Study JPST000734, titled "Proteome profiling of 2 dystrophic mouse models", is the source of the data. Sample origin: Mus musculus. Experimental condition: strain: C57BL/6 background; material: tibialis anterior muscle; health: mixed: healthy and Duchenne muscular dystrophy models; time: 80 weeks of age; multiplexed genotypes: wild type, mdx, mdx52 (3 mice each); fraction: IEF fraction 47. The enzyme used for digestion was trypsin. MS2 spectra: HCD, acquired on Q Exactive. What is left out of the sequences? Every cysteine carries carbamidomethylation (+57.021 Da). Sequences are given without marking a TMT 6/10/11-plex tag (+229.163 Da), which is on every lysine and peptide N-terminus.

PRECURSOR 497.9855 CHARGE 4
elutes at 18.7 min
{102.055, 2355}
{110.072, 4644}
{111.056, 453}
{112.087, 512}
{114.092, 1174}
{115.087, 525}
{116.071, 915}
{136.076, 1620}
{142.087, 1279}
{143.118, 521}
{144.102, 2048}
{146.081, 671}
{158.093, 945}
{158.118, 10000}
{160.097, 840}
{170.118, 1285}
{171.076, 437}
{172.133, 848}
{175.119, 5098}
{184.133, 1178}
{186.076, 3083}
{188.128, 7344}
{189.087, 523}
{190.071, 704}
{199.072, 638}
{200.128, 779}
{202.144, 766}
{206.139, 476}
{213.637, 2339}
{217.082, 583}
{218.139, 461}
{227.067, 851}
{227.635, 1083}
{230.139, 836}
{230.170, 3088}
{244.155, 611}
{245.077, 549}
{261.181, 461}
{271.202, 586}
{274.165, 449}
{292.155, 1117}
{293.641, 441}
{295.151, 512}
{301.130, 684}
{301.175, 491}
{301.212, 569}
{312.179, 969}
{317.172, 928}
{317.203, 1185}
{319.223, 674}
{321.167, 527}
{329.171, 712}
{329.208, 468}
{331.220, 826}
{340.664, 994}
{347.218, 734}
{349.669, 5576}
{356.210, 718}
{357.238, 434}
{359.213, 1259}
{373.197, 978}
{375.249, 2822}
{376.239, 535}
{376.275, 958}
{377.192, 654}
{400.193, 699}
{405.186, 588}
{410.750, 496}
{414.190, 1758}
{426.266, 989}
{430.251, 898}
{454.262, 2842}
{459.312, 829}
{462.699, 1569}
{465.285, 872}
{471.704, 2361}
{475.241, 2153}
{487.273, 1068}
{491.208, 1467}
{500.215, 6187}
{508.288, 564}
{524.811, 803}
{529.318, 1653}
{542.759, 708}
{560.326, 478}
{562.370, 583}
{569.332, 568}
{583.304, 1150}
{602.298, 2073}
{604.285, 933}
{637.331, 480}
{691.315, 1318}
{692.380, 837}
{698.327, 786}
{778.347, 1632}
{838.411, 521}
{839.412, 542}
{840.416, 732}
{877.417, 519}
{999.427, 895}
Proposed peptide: SHEDEDGIVSSEYHR (almost certain)
Molecular formula: C80[13C]4H126N23[15N]O32
Error: +2.7 ppm
Backbone bonds with an ion: 14 of 14
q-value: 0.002
Protein: Histidine rich calcium binding protein (Hrc, G5E8J6)
Protein positions: 141-155
Protein's organism: Mus musculus
Precursor neutral mass: 1987.913 Da
Termini: one end was not made by the enzyme
Stretches of unproven order: none
Annotated peaks:
* 500.215 = b7++
* 349.669 = b4++
* 175.119 = y1+
* 110.072 = immonium H
* 230.170 = intact tag
* 454.262 = b2+
* 471.704 = b6++
* 102.055 = immonium E
* 475.241 = y3+
* 414.190 = b5++
* 778.347 = y6+
* 136.076 = immonium Y
* 462.699 = b6-H2O++
* 491.208 = b7-H2O++
* 691.315 = y5+
* 317.203 = b1+
* 583.304 = b3+
* 292.155 = b3++
* 227.635 = b2++
* 340.664 = b4-H2O++
* 426.266 = a2+
* 312.179 = y2+
* 158.093 = y1-NH3+
* 604.285 = y4+
* 999.427 = b7+
* 698.327 = b4+
* 405.186 = b5-H2O++
* 877.417 = y7+
* 295.151 = y2-NH3+
* 112.087 = immonium R-NH3
* 293.641 = y4-H2O++